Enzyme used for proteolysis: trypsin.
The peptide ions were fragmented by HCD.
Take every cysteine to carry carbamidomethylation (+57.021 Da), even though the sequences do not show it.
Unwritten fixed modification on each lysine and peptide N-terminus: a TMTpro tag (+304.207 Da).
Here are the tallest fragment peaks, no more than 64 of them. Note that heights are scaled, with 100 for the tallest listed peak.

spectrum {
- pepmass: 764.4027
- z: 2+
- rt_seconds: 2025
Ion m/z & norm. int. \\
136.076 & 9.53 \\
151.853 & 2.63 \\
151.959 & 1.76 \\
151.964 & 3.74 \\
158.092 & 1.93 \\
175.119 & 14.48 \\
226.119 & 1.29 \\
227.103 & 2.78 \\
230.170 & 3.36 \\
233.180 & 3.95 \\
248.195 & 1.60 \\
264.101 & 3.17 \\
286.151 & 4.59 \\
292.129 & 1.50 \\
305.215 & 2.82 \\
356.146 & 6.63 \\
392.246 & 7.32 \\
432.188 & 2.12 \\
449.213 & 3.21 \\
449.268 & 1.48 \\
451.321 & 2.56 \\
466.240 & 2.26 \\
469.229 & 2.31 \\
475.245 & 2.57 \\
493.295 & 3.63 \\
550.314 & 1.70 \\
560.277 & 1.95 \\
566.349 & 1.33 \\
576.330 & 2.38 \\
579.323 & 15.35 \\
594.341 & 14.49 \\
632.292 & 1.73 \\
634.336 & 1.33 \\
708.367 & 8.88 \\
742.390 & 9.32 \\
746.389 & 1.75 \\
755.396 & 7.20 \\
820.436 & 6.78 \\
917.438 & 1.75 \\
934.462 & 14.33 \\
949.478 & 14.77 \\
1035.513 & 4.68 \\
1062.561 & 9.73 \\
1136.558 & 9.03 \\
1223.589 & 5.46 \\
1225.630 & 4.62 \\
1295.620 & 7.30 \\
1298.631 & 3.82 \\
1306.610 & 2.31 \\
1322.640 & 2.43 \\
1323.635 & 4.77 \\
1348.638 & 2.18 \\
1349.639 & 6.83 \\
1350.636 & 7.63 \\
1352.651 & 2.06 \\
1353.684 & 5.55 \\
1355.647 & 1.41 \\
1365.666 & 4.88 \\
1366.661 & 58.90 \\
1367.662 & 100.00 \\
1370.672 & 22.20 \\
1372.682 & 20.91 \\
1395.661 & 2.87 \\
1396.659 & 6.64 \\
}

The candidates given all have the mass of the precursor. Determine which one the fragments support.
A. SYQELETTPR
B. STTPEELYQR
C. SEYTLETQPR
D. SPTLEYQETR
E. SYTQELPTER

Candidate B. Matched b and y ions per candidate: 4 for A, 15 for B, 4 for C, 4 for D and 4 for E.

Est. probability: 99%
Fragment matches: 136.076 imm. Y, 158.092 y1-NH3+, 175.119 y1+, 286.151 y2-NH3+, 305.215 whole tag, 356.146 int(PEE), 392.246 b1+, 449.213 y3-NH3+, 466.240 y3+, 469.229 int(PEEL), 493.295 b2+, 566.349 a3+, 576.330 b3-H2O+, 579.323 y4+, 594.341 b3+, 632.292 int(PEELY), 708.367 y5+, 755.396 precursor-H2O++, 820.436 b5+, 917.438 y7-NH3+, 934.462 y7+, 949.478 b6+, 1035.513 y8+, 1062.561 b7+, 1136.558 y9+, 1225.630 b8+, 1353.684 b9+